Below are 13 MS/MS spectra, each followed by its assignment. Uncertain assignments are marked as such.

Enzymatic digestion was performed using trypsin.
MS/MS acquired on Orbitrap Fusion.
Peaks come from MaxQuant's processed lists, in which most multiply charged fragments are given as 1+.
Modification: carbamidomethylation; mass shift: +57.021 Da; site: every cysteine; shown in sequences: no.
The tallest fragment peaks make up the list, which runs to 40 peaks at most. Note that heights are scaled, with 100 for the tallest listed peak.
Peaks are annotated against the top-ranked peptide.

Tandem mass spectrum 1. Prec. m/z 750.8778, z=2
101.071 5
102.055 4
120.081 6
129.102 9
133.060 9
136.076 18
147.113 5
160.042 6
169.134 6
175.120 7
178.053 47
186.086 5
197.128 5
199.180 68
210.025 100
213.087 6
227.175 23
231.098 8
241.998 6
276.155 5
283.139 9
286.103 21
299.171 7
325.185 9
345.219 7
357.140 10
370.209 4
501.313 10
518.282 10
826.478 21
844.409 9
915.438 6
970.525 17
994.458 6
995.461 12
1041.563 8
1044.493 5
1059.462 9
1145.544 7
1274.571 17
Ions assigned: y1 +K 147.113, y2 +E 276.155, y4 +LE 518.282, y6 +YY 844.409, y7 +A 915.438, y8 +E 1044.493, y9 +T 1145.544, y10 +E 1274.571, b2 +II 227.175, y1-H2O 129.102, a2 199.180, E immonium 102.055, Y immonium 136.076
Peptide: IIETEAYYLEEK, probability 0.99
Formula: C69H105N13O24
Precursor mass error: +1.0 ppm

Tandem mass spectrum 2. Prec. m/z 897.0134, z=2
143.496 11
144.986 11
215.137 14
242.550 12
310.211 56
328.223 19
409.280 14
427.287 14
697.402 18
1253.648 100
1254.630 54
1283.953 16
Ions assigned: y7 697.402, y13 1253.648, b2 +LT 215.137, b3 +L 328.223, b3-H2O 310.211
Peptide: LTLIVPEATSAPGGITPR, probability 0.60

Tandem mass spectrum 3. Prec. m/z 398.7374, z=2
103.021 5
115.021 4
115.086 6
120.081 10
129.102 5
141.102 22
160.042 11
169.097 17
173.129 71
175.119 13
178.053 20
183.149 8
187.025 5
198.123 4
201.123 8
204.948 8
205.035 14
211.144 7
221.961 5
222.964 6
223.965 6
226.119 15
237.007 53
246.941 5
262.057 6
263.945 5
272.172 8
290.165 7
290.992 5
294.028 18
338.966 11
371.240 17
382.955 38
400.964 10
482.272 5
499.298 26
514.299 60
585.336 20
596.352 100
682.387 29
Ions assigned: y1 +R 175.119, y2 +P 272.172, y3 +V 371.240, y4 +Q 499.298, y5 +P 596.352, b2 +SI 201.123, y4-NH3 482.272, y5-NH3 2+ 290.165, a2 173.129
Peptide: SIPQVPR, probability 0.99
Formula: C35H61N11O10
Precursor mass error: -0.1 ppm

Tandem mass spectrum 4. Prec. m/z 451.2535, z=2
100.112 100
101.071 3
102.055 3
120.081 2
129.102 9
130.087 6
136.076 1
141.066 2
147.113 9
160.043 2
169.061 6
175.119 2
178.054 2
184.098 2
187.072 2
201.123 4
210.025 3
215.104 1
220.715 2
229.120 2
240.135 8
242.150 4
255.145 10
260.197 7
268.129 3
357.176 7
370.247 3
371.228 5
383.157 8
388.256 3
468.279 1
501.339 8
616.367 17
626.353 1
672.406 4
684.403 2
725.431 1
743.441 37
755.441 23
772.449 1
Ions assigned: y1 +K 147.113, y2 +I 260.197, y3 +Q 388.256, y4 +L 501.339, y5 +D 616.367, b2 +EG 187.072, y1-H2O 129.102, y1-NH3 130.087, y3-H2O 370.247, y3-NH3 371.228, b2-H2O 169.061, b3-H2O 268.129, b4-H2O 383.157, a1 102.055, internal-DLQ 357.176, Q immonium 101.071
Peptide: EGVDLQIK, probability 0.99
Formula: C39H68N10O14
Precursor mass error: +0.9 ppm

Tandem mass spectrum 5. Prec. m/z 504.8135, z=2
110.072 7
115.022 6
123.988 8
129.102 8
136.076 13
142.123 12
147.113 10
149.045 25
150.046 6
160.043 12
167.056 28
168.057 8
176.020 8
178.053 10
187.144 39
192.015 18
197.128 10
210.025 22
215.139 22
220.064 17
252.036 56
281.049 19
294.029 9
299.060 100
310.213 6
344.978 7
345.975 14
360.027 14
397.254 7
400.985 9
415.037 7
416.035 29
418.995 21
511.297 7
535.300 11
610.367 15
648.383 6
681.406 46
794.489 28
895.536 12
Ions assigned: y1 +K 147.113, y3 +HL 397.254, y4 +N 511.297, y5 +V 610.367, y6 +A 681.406, y7 +I 794.489, y8 +T 895.536, b2 +LT 215.139, y1-H2O 129.102, b2-H2O 197.128, b3-H2O 310.213, a2 187.144, H immonium 110.072
Peptide: LTIAVNHLK, probability 0.99
Formula: C46H81N13O12
Precursor mass error: -0.3 ppm

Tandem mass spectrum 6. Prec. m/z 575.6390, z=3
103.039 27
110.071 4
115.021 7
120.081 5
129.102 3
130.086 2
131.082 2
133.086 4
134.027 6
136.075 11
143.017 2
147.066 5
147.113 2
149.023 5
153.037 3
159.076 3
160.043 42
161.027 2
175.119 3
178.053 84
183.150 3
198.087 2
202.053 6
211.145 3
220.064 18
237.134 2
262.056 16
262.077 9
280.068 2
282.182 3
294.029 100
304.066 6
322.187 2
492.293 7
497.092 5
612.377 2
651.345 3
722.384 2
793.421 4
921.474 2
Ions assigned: y1 +R 175.119, y2 +F 322.187, y5 +LSE 651.345, y6 +A 722.384, y7 +A 793.421, y9 +GA 921.474, b2 +HV 237.134, b5 +GVV 492.293, H immonium 110.071, F immonium 120.081
Peptide: HVGVVPSQGAAALSEFR, probability 0.90
Formula: C76H121N23O23
Precursor mass error: -3.1 ppm

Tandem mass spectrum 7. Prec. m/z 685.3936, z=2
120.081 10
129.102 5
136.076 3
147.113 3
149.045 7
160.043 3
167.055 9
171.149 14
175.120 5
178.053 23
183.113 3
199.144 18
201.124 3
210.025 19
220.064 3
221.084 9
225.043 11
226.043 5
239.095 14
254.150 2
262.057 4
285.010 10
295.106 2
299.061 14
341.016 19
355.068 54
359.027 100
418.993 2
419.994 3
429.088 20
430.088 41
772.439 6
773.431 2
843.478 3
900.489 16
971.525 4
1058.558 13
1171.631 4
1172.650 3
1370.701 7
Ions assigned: y1 +R 175.120, y7 772.439, y8 +A 843.478, y9 +G 900.489, y10 +A 971.525, y11 +S 1058.558, y12 +L 1171.631, b2 +VV 199.144, a2 171.149
Peptide: VVLSAGAGNEALLR, probability 0.99
Formula: C59H104N18O19
Precursor mass error: +0.1 ppm

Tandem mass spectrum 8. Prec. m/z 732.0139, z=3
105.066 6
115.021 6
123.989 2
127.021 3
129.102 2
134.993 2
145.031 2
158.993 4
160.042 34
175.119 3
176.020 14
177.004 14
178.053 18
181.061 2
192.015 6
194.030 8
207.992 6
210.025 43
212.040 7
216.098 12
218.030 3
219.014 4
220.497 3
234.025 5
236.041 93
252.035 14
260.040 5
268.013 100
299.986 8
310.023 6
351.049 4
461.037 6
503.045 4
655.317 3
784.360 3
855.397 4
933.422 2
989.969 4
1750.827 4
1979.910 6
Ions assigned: y1 +R 175.119, y5 655.317, y6 +E 784.360, y7 +A 855.397, y16 1750.827, y17 2+ +D 933.422, y18 2+ +L 989.969, b2 +SQ 216.098
Peptide: SQLDNRPAQGGNTAEFDAFR, probability 0.90
Formula: C92H140N30O33
Precursor mass error: -0.0 ppm

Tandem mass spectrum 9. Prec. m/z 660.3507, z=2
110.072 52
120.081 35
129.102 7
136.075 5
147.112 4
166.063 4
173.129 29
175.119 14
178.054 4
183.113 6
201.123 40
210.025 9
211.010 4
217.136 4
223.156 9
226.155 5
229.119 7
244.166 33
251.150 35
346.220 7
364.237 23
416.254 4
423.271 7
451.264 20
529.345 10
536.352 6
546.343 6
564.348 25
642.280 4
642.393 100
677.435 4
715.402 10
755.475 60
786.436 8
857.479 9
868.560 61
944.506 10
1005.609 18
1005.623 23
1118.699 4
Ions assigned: y1 +R 175.119, y5 529.345, y7 +AD 715.402, y8 +A 786.436, y9 +A 857.479, y10 +S 944.506, b2 +LD 229.119, a2 201.123, F immonium 120.081
Peptide: LDFSAAADGALLR, probability 0.99
Formula: C58H94N16O19
Precursor mass error: -1.0 ppm

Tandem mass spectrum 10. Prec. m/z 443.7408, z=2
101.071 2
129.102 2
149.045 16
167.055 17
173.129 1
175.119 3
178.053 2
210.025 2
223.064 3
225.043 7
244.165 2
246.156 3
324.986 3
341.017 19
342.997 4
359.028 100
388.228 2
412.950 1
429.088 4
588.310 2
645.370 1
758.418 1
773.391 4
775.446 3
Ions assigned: y1 +R 175.119, y2 +A 246.156, y5 +LND 588.310, y7 +GQ 773.391, Q immonium 101.071
Peptide: IGQLNDAR, probability 0.90
Formula: C36H63N13O13
Precursor mass error: +0.2 ppm

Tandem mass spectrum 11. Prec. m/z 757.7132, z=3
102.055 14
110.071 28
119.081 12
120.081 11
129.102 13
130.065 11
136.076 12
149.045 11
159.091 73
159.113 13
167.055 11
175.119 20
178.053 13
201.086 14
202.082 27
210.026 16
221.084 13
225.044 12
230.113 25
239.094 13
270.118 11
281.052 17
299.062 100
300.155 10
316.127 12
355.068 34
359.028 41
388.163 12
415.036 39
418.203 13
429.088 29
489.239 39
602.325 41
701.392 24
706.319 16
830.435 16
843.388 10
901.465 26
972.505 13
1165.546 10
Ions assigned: y1 +R 175.119, y3 +QD 418.203, y4 +A 489.239, y5 +I 602.325, y6 +V 701.392, y7 +E 830.435, y8 +A 901.465, y9 +A 972.505, b2 +TQ 230.113, internal-GIE 300.155, E immonium 102.055
Peptide: TQQGIENLTNAEAAEVIAQDR, probability 0.90
Formula: C93H155N29O37
Precursor mass error: +1.7 ppm

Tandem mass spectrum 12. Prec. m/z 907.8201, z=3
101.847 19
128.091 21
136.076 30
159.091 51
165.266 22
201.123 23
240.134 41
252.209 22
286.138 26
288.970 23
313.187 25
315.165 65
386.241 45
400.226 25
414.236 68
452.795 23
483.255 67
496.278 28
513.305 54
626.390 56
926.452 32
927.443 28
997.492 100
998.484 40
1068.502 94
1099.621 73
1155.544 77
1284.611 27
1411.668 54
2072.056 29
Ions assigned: y9 926.452, y10 +A 997.492, y12 +SA 1155.544, y16 1411.668, b2 +LS 201.123, b3 +N 315.165, b4 +V 414.236, b5 +V 513.305, b6 +I 626.390, b5-NH3 496.278, a4 386.241, internal-NVV 313.187, Y immonium 136.076
Peptide: LSNVVILATGGTIAGAGASAANSATYTAAK, probability 0.90
Formula: C117H197N33O41
Precursor mass error: +1.5 ppm

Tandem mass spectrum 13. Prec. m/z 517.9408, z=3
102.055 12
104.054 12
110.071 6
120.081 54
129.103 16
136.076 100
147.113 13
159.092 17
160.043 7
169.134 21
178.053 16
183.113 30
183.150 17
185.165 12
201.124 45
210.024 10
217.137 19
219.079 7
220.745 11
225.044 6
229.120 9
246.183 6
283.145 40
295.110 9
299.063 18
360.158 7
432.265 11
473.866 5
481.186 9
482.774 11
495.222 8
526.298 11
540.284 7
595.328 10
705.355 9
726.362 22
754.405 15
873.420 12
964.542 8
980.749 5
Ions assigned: y1 +K 147.113, y4 +HEL 526.298, y6 +DI 754.405, y8 +PI 964.542, y8 2+ 482.774, y9 2+ +D 540.284, b2 +EV 229.120, y1-H2O 129.103, a1 102.055, a2 201.124, internal-LMD 360.158, internal-PIDIHE 705.355, M immonium 104.054, H immonium 110.071
Peptide: EVLMDPIDIHELK, probability 0.99
Formula: C69H114N16O22S
Precursor mass error: -0.6 ppm